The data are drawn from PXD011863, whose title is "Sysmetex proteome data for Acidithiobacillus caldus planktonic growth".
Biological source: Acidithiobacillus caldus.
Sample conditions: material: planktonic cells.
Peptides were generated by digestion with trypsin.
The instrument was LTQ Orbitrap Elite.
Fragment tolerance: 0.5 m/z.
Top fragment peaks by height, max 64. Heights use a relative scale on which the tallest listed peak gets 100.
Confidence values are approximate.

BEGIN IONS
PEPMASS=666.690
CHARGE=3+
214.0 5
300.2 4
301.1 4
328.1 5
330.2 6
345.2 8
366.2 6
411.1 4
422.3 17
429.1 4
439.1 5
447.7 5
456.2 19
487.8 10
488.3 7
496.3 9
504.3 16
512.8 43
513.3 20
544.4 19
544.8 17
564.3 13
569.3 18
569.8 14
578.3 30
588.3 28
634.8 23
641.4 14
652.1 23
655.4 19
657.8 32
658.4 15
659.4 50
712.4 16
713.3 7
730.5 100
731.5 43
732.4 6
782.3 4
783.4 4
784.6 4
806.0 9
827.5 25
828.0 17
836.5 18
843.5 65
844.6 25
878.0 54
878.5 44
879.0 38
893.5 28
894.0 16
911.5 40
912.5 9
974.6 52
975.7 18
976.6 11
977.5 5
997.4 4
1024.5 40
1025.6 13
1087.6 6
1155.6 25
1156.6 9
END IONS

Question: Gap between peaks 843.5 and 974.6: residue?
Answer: That is a gap of 131.1, so it matches methionine (M) (residue mass 131.0).

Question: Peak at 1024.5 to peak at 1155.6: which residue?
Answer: The gap is 131.1, which matches methionine (M), residue mass 131.0.

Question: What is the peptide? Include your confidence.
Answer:
1. GRNPATGQEIMIAASRTPK, very strong

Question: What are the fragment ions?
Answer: y3 (345.2); y5 (588.3); y6 (659.4); y6++ (330.2); y7 (730.5); y8 (843.5); y8++ (422.3); y9 (974.6); y9++ (487.8); y10 (1087.6); y10++ (544.4); b2 (214.0); b5 (496.3); b8 (782.3); b9 (911.5); b9++ (456.2); b10 (1024.5); b10++ (512.8); b11 (1155.6); b11++ (578.3); b12++ (634.8); b17++ (878.0); y6-H2O (641.4); y7-H2O (712.4); a3 (300.2); a6 or b11-H2O++ (569.3); y7-H2O 13C (713.3); y7 13C (731.5); y8 13C (844.6); b9 13C (912.5); y9 13C (975.7); b10 13C (1025.6); b11 13C (1156.6)